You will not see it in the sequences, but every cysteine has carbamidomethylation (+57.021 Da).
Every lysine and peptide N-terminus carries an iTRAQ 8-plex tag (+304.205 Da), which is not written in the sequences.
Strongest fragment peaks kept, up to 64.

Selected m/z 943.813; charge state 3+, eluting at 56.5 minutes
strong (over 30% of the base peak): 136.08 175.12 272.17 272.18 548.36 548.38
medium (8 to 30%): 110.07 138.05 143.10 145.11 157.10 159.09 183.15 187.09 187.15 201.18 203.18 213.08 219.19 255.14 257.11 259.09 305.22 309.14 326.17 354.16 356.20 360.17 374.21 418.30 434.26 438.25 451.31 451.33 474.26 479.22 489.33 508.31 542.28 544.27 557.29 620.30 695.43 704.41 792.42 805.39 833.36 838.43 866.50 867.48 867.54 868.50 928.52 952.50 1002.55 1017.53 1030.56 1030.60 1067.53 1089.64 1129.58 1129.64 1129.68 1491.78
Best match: IAASGYYVVVPDFFYGEPYDPR (confidence 90%)
Modifications: only the fixed ones; Theoretical neutral mass: 2828.4004 Da; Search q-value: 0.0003; Protein: Dienelactone hydrolase domain-containing protein (Ahy_B01g055833, A0A445AX91); Position in protein: 63-84; Precursor neutral mass: 2828.417 Da
Annotated peaks: 136.08: imm Y, 175.12: y1, 255.14: y2-NH3, 272.17: y2, 418.30: b1, 489.33: b2, 704.41: b5, 833.36: y7, 867.48: b6, 1002.55: a7, 1030.56: b7, 1129.64: b8

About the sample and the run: Source organism: Arachis hypogaea. Sample details: run type: fraction series; material: shell; extract: high-pH reversed-phase peptide fraction; itraq channels: mixed treatment conditions. Digestion: trypsin. Measured on TripleTOF 5600.